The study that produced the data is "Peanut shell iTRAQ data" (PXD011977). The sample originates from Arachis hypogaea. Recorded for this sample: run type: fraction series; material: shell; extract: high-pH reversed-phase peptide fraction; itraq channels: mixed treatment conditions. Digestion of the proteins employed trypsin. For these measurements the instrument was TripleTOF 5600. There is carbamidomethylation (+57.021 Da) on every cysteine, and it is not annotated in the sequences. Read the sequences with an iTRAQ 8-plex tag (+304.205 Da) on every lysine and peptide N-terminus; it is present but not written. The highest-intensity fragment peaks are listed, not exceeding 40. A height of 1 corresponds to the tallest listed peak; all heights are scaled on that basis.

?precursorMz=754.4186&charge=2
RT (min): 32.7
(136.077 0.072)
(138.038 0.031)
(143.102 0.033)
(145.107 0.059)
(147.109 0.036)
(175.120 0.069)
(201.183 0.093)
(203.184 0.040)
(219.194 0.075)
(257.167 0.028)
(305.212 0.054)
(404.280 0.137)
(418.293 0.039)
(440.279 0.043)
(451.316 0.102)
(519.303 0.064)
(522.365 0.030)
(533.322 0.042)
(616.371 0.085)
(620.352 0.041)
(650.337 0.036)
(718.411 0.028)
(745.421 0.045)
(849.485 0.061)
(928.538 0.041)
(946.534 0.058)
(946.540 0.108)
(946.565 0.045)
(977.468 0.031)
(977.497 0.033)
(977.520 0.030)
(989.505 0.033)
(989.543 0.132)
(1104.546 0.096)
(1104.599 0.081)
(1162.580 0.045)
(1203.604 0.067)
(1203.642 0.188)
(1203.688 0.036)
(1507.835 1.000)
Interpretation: VDMLEGVSVVR
P(correct): 99%
Theoretical neutral mass: 1506.8383 Da
Mass error: -10.4 ppm
Share of listed intensity explained: 48%
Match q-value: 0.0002
Precursor neutral mass: 1506.823 Da
Assignments:
y1	175.120
y6	616.371
y7	745.421
y9	989.543
b1	404.280
b2	519.303
b3	650.337
precursor	1507.835
tag ion	305.212